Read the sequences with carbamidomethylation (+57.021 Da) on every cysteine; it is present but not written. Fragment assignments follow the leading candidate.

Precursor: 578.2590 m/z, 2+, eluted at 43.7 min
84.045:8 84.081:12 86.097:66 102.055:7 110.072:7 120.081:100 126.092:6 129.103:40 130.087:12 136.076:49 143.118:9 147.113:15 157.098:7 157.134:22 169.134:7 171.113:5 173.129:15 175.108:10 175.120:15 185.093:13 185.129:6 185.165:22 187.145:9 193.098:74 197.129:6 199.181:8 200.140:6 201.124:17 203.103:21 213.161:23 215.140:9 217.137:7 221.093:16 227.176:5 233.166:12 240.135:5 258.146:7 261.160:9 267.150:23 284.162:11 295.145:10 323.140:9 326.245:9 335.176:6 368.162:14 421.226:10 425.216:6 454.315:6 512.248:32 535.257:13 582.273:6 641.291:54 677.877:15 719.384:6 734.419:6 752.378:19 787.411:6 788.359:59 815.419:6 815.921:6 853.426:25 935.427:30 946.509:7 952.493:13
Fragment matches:
imm(F) 120.081
a(2) 193.098
y(6) 788.359
y(5) 641.291
imm(Y) 136.076
y(4) 512.248
y(7) 935.427
int FF-CO 267.150
b(2) 221.093
y(1) 175.120
b(3) 368.162
int FF 295.145
imm(E-H2O) 84.045
imm(E) 102.055
y(3) 425.216
Rank 1: GYFFESYSR
ID confidence: high
Modifications: none
Formula: C55H70N12O16
Mass error: +0.1 ppm
Share of listed intensity explained: 45%
Backbone bonds with an ion: 6 of 8
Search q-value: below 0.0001

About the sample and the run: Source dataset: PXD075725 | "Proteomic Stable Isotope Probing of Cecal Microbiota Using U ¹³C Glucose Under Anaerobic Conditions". Conditions of this sample: organism: mouse cecal microbiota; treatment: 100% U-13C glucose labelling; medium: deoxygenated M9 medium with 0.3 g/L sodium thioglycolate; setting: anaerobic incubation. Proteins were subjected to digestion with trypsin. Mass spectrometer Orbitrap Fusion Lumos, fragmentation HCD.